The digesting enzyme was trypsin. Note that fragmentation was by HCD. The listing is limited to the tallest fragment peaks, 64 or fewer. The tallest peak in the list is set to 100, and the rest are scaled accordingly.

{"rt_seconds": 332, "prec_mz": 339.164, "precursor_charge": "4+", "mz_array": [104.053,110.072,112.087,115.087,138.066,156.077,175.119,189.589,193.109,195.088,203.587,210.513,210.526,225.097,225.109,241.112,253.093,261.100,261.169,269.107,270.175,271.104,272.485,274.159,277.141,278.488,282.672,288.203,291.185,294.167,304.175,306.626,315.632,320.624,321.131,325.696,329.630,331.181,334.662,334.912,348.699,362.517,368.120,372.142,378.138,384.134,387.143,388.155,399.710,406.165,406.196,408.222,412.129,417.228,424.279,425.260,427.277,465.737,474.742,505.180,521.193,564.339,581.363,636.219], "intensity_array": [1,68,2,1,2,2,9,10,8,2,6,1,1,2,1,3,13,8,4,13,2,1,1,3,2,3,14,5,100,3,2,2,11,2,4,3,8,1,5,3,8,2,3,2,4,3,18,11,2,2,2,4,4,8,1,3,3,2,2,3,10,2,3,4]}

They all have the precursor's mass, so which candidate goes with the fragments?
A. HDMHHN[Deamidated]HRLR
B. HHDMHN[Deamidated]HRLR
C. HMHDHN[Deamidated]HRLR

HMHDHN[Deamidated]HRLR (C).

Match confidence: confident, 99%
What each peak is:
ion	m/z
immonium M	104.053
immonium H	110.072
immonium R-NH3	112.087
y1+	175.119
b3++	203.587
int. HD-CO	225.097
a2+	241.112
int. HD	253.093
b4++	261.100
b2+	269.107
y6+++	278.488
y4-NH3++	282.672
y2+	288.203
y4++	291.185
int. HR	294.167
b5-H2O++	320.624
b5++	329.630
precursor-H2O++++	334.662
precursor-NH3++++	334.912
y5++	348.699
y8+++	362.517
int. DHN[Deamidated]	368.120
b6-H2O++	378.138
int. MHD	384.134
b6++	387.143
b3-H2O+	388.155
b3+	406.165
y9+++	406.196
y6++	417.228
y3-NH3+	427.277
y7-H2O++	465.737
y7++	474.742
int. HDHN[Deamidated]	505.180
b4+	521.193
y4-NH3+	564.339
y4+	581.363